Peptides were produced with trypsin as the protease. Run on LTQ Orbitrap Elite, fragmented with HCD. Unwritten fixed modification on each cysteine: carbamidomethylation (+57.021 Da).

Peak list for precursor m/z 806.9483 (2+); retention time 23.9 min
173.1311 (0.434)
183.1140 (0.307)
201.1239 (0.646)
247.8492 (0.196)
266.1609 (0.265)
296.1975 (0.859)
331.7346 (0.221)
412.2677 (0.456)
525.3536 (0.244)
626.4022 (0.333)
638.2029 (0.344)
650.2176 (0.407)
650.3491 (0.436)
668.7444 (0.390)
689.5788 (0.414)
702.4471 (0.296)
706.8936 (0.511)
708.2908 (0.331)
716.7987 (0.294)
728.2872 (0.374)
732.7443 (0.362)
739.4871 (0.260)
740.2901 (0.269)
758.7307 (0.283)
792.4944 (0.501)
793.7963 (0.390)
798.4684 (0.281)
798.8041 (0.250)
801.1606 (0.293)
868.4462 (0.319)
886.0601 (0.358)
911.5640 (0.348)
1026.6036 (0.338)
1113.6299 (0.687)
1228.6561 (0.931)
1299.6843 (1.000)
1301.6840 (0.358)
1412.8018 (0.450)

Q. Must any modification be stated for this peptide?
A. Nope.

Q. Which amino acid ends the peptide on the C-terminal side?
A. The residue is lysine (K).

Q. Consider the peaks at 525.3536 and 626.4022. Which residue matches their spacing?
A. Gap 101.0486: threonine (T), residue mass 101.0477.

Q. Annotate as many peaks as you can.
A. 412.2677 = y(3) +HKK | 525.3536 = y(4) +L | 626.4022 = y(5) +T | 739.4871 = y(6) +L | 911.5640 = y(8) +TA | 1026.6036 = y(9) +D | 1113.6299 = y(10) +S | 1228.6561 = y(11) +D | 1299.6843 = y(12) +A | 650.3491 = y(12)^2 | 1412.8018 = y(13) +I | 706.8936 = y(13)^2 | 201.1239 = b(2) +VT | 183.1140 = b(2)-H2O | 296.1975 = b(3)-H2O | 173.1311 = a(2) | 266.1609 = int. HK

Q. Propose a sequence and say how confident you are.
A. VTIADSDTALTLHKK
Confidence in the match: high
Could also be: nothing close

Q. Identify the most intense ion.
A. It is y(12) at m/z 1299.6843: the last 12 residues (ADSDTALTLHKK), charge 1+.